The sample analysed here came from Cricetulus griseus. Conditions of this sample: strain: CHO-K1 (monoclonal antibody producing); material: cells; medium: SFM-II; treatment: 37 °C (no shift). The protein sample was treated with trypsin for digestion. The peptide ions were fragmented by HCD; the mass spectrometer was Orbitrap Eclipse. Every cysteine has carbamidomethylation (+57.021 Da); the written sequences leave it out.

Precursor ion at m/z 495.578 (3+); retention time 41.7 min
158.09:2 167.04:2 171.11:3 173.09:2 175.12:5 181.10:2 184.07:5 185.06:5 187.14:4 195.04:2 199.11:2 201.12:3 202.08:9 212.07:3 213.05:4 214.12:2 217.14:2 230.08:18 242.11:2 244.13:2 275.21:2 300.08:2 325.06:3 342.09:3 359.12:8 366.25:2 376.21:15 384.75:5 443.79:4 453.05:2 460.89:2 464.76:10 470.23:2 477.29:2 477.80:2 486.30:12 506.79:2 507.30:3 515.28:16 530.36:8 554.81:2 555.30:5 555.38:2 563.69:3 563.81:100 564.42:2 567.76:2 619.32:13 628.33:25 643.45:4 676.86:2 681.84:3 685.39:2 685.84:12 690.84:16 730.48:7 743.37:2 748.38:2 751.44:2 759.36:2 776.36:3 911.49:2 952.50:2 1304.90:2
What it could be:
  NDEPTCGRPLGIR 99%
Elemental formula: C60H101N21O21S
Calculated mass: 1483.7202 Da
Bond coverage: 7 of 12
Organism: Cricetulus griseus
Measured neutral mass: 1483.712 Da
Residues the ladder does not order: G7-I12
Peak labels: 158.09 is y(1)-NH3 | 171.11 is int. LG | 175.12 is y(1) | 181.10 is int. PT-H2O | 199.11 is int. PT | 202.08 is a(2) | 212.07 is b(2)-H2O | 213.05 is b(2)-NH3 | 230.08 is b(2) | 342.09 is b(3)-NH3 | 359.12 is b(3) | 376.21 is y(10)+++ | 384.75 is y(7)++ | 464.76 is y(8)++ | 515.28 is y(9)++ | 554.81 is y(10)-H2O++ | 555.30 is y(10)-NH3++ | 563.81 is y(10)++ | 619.32 is y(11)-H2O++ | 628.33 is y(11)++ | 685.84 is y(12)++ | 911.49 is y(8)-NH3